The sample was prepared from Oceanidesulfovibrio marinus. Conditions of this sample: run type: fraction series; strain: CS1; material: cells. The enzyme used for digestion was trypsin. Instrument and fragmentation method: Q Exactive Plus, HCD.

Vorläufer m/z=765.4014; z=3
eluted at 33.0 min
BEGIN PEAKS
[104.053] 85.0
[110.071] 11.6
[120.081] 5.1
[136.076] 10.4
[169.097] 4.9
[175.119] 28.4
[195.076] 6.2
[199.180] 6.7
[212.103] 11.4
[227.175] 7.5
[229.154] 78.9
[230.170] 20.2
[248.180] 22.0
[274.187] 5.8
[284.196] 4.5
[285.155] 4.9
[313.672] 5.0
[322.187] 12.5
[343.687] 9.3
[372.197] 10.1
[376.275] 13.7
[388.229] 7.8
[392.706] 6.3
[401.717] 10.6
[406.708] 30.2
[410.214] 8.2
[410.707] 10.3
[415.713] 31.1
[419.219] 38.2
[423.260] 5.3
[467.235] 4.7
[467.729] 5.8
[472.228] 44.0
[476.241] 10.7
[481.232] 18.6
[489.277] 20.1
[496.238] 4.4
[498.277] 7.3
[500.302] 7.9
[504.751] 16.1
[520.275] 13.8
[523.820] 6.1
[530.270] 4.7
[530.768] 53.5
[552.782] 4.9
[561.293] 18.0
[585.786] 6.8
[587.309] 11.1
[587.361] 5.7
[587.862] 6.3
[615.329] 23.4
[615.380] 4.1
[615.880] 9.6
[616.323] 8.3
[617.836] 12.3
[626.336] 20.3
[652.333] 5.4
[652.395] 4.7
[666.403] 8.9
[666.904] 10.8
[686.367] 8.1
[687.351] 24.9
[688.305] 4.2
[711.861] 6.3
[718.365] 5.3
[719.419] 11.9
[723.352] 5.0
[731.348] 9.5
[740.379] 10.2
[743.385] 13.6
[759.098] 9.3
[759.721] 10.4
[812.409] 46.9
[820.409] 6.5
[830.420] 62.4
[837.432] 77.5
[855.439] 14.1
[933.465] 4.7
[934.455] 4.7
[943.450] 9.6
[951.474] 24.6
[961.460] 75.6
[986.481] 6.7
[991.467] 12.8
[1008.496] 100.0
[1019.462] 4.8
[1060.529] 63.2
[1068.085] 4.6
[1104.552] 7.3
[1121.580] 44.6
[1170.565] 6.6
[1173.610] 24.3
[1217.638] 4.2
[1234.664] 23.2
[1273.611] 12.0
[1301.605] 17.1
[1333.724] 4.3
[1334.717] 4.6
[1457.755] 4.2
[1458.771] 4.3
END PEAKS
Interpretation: [TMT6plex]-NGVDAGSMVLLGNPNHTNVR, 99%
Calculated mass: 2293.1800 Da
Intensity explained: 63%
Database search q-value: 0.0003
Stretches of unproven order: N1-V3
Assigned peaks: y9 1008.496, imm. M 104.053, y7 837.432, b8 961.460, b9 1060.529, b7 830.420, b7-H2O 812.409, y10 1121.580, y7++ 419.219, y1 175.119, y8 951.474, b10 1173.610, b4 615.329, y11 1234.664, y5 626.336, cleaved tag 230.170, y4 489.277, y10++ 561.293, y9++ 504.751, b6 743.385, y9-NH3 991.467, y11++ 617.836, imm. H 110.071, NP internal 212.103, y8++ 476.241, precursor-NH3+++ 759.721, y7-NH3++ 410.707, y6 740.379, b8-H2O 943.450, y7-H2O++ 410.214, b5 686.367, b3 500.302, y3 388.229, LL internal 227.175, y10-NH3 1104.552, LL-CO internal 199.180, y7-NH3 820.409, y8-NH3++ 467.729, y2 274.187, y6-NH3 723.352, y5++ 313.672, LGN internal 285.155, y10-NH3++ 552.782, y8-NH3 934.455, y8-H2O 933.465, y8-H2O++ 467.235, y12 M+1 1334.717, LLG internal 284.196, y9-NH3++ 496.238, y12 1333.724, b13 1457.755, y11-NH3 1217.638